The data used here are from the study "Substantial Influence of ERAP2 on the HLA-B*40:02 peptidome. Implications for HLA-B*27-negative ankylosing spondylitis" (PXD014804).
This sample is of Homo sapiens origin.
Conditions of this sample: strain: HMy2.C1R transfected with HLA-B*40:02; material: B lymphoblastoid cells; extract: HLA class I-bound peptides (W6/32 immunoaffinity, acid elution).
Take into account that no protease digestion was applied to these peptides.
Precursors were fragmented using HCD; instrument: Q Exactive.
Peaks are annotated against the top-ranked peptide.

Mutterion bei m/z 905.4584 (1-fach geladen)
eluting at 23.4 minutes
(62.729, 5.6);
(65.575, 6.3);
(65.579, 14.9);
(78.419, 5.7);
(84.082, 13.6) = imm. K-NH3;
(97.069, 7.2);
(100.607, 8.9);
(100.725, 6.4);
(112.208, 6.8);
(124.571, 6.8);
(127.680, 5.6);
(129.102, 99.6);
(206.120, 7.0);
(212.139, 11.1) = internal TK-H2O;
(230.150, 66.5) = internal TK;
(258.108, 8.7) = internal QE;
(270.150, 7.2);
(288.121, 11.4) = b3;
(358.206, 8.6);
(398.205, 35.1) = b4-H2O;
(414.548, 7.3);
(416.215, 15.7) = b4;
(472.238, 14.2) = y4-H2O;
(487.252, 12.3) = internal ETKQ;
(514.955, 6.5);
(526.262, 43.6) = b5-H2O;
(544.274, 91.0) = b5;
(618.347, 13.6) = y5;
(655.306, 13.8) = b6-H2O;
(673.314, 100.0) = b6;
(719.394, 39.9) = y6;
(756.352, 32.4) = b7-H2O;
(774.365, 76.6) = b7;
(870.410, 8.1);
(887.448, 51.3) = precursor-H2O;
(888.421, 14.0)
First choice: GETKQETL 99%
Mods: none; Precursor mass error: +1.0 ppm; Bonds covered: 6 of 7; Organism: Homo sapiens; Residues whose order the peaks leave open: G1-E2